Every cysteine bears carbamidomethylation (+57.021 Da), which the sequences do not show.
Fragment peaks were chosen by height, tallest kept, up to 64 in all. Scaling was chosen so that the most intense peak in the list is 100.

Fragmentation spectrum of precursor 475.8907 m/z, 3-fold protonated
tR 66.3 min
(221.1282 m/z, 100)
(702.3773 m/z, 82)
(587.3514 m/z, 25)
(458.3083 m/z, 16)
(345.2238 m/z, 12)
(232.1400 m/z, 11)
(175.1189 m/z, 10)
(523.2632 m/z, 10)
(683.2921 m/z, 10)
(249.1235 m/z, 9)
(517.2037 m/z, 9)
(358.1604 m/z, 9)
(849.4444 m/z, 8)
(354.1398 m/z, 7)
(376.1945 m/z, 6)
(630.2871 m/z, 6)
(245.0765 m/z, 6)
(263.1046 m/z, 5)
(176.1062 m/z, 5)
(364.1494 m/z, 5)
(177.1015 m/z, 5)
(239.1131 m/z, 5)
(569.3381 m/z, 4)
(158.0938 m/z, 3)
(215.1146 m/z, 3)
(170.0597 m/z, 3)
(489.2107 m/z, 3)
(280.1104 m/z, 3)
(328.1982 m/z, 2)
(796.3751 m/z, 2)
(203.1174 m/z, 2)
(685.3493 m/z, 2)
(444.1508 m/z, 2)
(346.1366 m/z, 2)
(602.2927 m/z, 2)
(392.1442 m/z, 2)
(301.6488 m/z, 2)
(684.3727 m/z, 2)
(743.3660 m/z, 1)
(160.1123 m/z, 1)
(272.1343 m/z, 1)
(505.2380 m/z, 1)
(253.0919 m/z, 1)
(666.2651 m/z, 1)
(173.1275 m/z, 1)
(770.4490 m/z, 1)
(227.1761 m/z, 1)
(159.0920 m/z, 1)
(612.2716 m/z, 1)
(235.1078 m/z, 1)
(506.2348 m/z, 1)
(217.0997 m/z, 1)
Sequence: THDYILCFSNR 99%
Mods: only the fixed ones | Molecular formula: C62H92N18O19S | Matched intensity: 19% | Bond coverage: 8 of 10 | Organism: Cupriavidus metallidurans | Precursor neutral mass: 1424.650 Da
Explained peaks: 175.12 -> y1, 523.26 -> y4, 683.29 -> y5, 517.20 -> b4, 354.14 -> b3, 376.19 -> y3, 630.29 -> b5, 239.11 -> b2, 158.09 -> y1-NH3, 489.21 -> a4, 796.38 -> y6, 602.29 -> a5, 743.37 -> b6, 272.13 -> y2-NH3, 666.27 -> y5-NH3, 612.27 -> b5-H2O, 506.23 -> y4-NH3

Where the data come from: Species of origin: Cupriavidus metallidurans CH34. Recorded for this sample: medium: Tris-buffered mineral salt medium with sodium gluconate. Digestion: trypsin. Acquired on Orbitrap Exploris 480 with HCD.